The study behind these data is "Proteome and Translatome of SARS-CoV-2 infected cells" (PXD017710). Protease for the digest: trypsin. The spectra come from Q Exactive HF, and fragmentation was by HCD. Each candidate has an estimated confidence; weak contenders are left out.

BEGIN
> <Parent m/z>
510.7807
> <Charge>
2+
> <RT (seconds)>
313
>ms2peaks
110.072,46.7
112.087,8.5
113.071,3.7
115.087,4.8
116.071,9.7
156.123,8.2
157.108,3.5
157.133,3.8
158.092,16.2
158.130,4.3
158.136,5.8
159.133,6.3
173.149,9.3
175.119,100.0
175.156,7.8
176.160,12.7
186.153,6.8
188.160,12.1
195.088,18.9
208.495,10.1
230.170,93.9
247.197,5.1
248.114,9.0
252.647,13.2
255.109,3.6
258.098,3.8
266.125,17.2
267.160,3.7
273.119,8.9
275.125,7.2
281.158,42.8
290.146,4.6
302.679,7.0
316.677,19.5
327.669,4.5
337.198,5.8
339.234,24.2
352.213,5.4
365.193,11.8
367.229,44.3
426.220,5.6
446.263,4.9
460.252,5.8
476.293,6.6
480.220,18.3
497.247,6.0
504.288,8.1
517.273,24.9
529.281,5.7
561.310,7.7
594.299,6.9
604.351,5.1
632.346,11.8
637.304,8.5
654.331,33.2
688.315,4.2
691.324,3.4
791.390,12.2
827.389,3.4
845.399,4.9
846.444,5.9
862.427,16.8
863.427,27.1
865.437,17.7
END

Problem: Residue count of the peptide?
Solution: It has 7 residues.

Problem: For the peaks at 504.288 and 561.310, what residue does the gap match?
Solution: With a residue mass of 57.021, glycine (G) matches the gap of 57.022.

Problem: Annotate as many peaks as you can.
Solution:
175.119 → y1
290.146 → y2
460.252 → y4
517.273 → y5
654.331 → y6
327.669 → y6^2+
367.229 → b1
504.288 → b2
561.310 → b3
632.346 → b4
316.677 → b4^2+
846.444 → b6
157.108 → y1-H2O
158.092 → y1-NH3
273.119 → y2-NH3
637.304 → y6-NH3
339.234 → a1
476.293 → a2
604.351 → a4
195.088 → internal-HG
266.125 → internal-HGA
365.193 → internal-HGAV
110.072 → immonium H
112.087 → immonium R-NH3
230.170 → tag ion

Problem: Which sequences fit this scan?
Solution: {"[TMT6plex]-HHGAVDR": 0.99}

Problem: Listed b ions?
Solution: b1, b2, b3, b4 and b6.

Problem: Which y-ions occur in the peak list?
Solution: y1, y2, y4, y5 and y6.

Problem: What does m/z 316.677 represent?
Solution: At m/z 316.677 the ion is b4^2+, which denotes the first 4 residues (HHGA), charge 2+.